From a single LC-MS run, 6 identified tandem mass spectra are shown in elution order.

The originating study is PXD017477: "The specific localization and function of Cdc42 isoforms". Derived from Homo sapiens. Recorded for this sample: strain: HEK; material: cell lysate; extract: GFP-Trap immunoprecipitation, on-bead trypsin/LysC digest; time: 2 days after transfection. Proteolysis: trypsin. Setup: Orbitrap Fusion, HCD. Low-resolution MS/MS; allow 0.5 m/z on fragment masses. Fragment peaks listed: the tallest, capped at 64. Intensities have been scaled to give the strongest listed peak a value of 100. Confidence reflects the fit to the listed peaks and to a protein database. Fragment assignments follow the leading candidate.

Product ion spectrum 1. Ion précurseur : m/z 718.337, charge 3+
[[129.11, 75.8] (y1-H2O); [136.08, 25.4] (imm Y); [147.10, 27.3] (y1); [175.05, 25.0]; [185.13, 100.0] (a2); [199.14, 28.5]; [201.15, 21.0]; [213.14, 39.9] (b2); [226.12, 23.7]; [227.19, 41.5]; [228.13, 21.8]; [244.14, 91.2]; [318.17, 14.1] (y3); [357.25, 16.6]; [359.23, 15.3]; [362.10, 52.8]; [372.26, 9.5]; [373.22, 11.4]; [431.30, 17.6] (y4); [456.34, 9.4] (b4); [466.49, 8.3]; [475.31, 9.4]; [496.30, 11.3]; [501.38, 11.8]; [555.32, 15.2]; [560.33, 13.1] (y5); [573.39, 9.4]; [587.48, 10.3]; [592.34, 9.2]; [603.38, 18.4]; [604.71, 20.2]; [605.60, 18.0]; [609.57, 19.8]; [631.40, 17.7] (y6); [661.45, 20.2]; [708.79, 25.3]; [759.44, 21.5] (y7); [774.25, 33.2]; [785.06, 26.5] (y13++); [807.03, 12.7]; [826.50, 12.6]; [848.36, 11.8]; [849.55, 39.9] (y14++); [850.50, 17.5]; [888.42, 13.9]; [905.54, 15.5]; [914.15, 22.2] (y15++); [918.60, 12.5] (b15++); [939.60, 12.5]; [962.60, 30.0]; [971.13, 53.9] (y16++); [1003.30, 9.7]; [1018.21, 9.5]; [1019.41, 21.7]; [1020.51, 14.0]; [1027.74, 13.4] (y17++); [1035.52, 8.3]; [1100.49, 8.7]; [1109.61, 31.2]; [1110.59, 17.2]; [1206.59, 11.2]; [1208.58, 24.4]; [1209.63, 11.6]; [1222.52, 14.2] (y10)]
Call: VLNEECDQNWYKAELNGK
Certainty: strong, 90%
Organism: Homo sapiens

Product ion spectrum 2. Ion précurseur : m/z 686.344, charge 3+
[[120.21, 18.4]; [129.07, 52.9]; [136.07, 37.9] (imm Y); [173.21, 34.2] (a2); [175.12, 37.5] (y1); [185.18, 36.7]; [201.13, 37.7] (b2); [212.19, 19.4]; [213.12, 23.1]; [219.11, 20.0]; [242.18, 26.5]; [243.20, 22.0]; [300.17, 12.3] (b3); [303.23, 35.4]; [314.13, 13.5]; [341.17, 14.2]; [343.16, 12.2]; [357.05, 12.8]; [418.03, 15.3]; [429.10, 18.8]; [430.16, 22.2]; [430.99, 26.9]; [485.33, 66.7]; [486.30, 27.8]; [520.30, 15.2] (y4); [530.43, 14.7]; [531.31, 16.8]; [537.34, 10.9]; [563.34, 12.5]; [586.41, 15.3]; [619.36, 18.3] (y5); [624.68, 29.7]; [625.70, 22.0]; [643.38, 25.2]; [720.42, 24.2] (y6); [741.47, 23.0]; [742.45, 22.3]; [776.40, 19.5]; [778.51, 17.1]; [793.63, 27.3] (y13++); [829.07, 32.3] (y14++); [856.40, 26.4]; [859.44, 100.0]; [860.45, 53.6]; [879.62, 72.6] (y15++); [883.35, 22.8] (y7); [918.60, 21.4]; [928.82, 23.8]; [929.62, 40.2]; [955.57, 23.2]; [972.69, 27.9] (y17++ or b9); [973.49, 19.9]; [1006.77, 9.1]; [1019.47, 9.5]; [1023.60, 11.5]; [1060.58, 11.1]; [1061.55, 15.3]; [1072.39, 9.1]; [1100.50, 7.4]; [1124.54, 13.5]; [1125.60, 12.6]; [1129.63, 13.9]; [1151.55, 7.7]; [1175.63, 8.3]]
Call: LSVTATRENMAYTVECLR
Certainty: strong, 90%
Organism: Homo sapiens

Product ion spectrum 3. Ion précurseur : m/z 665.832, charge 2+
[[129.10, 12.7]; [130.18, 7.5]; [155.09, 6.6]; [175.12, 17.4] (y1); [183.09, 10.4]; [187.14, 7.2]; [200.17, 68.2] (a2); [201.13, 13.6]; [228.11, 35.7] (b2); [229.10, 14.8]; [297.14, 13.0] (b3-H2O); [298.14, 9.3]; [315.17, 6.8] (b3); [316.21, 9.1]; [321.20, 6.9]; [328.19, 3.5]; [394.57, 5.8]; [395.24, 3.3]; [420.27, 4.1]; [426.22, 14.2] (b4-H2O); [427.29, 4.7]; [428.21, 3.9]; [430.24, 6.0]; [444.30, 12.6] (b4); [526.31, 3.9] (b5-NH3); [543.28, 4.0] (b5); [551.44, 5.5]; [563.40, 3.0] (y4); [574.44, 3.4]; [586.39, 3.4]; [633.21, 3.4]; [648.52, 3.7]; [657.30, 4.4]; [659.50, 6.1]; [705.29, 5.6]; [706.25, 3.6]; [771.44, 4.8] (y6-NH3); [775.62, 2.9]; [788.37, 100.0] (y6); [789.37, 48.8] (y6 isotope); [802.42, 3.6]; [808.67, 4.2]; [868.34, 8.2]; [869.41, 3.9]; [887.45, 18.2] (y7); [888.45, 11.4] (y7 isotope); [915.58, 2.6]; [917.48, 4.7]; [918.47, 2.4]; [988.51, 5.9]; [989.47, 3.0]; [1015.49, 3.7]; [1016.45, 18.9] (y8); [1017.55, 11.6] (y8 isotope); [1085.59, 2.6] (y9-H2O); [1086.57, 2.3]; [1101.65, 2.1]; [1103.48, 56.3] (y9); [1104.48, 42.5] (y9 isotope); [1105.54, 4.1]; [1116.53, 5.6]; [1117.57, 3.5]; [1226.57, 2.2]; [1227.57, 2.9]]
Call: NLSEVPQCVWR
Certainty: strong, 90%
Organism: Homo sapiens

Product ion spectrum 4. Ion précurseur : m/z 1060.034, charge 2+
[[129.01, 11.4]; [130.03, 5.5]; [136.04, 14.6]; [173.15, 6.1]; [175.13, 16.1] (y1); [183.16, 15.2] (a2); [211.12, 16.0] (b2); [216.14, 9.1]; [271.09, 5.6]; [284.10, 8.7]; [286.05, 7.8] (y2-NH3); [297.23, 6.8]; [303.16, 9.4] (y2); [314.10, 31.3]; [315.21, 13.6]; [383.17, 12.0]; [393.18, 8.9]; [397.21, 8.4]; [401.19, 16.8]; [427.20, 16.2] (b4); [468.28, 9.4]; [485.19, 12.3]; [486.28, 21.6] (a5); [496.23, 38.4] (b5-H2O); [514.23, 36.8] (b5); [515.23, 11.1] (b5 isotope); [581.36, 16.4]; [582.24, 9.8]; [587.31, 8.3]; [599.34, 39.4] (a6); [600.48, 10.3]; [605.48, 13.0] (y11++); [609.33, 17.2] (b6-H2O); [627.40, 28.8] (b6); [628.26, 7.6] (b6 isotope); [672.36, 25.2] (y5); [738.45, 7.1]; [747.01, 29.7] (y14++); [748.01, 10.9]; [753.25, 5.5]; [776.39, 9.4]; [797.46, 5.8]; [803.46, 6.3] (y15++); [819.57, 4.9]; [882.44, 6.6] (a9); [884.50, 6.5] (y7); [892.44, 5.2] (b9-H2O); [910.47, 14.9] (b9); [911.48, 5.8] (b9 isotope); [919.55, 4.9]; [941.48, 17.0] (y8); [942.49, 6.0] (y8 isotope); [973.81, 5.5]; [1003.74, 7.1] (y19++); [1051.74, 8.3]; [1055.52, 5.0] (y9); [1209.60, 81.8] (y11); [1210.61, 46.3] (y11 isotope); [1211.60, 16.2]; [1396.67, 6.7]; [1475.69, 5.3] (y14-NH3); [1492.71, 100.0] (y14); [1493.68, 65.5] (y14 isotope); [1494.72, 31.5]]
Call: LPLCSLPGEPGNGPDQQLQR
Certainty: strong, 90%
Organism: Homo sapiens

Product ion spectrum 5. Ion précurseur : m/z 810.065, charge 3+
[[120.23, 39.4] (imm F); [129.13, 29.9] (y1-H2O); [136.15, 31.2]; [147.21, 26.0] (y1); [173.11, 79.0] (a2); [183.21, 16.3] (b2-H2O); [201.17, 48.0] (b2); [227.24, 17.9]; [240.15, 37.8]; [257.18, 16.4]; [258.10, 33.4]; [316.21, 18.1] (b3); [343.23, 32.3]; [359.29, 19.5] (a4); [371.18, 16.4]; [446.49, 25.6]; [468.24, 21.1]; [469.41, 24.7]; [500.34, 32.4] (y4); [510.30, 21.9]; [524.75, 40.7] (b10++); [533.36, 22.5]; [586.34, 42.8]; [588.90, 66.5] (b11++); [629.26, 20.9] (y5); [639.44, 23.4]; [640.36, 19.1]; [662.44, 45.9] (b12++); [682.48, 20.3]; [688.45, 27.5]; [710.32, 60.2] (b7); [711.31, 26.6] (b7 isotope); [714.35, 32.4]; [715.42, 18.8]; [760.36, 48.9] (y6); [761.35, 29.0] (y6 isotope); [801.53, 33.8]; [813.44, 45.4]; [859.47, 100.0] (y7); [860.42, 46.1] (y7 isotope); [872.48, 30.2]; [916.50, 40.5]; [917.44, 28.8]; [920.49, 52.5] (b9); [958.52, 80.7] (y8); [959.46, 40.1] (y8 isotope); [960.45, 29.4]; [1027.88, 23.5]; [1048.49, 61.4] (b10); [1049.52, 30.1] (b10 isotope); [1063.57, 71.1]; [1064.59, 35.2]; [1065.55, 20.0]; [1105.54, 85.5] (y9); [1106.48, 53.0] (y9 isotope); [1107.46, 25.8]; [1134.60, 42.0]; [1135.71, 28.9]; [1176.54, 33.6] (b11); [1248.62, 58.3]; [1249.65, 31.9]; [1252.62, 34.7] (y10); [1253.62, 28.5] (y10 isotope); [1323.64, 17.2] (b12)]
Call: SLDADHAPLQQFFVVMEHCLK
Certainty: strong, 90%
Organism: Homo sapiens

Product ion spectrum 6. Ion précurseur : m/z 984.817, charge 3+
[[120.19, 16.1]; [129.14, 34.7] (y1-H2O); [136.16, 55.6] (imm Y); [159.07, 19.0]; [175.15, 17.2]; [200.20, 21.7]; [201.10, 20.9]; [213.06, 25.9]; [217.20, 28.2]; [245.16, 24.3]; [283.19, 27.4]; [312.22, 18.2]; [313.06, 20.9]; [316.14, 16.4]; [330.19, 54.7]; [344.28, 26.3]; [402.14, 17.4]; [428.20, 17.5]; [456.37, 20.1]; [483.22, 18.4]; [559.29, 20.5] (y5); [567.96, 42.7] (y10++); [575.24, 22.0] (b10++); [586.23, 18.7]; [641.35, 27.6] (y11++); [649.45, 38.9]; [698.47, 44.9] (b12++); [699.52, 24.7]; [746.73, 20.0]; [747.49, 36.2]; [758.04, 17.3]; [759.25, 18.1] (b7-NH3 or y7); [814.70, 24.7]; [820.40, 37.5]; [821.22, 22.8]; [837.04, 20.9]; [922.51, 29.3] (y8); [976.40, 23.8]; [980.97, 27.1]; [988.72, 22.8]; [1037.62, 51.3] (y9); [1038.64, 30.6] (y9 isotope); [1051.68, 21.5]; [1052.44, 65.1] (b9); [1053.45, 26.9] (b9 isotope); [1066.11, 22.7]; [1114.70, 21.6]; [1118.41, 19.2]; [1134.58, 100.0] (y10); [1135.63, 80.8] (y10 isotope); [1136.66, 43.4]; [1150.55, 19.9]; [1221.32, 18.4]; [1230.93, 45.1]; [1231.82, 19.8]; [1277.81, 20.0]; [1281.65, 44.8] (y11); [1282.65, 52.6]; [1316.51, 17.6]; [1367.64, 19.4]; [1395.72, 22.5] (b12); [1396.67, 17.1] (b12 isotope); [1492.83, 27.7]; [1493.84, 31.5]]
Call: FRPNTGCFEPFVLYFPDYSIGNLQK
Certainty: strong, 90%
Organism: Homo sapiens